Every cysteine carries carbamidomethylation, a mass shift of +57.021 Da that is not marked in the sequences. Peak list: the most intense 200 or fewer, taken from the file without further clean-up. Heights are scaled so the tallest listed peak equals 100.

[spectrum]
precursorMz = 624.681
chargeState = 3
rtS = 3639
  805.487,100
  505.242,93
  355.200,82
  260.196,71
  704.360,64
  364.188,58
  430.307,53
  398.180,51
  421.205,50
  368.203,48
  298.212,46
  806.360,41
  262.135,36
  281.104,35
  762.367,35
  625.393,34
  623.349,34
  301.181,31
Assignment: SLYSPEKVYDFIGLLK (confidence 90%)
Calculated mass: 1871.0081 Da; Backbone bonds with an ion: 4 of 15; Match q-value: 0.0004; Precursor neutral mass: 1871.021 Da; Residues the ladder does not order: S1-Y3, S4-Y9, D10-I12, G13-L14, L15-K16
Fragment matches: 805.487 -> y7; 355.200 -> internal PEK; 260.196 -> y2; 364.188 -> b3; 430.307 -> y4

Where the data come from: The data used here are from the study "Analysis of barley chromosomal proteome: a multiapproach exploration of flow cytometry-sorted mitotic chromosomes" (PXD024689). The sample was taken from Hordeum vulgare. Recorded for this sample: strain: Morex. Enzyme used for proteolysis: trypsin. Instrument for these spectra: maXis.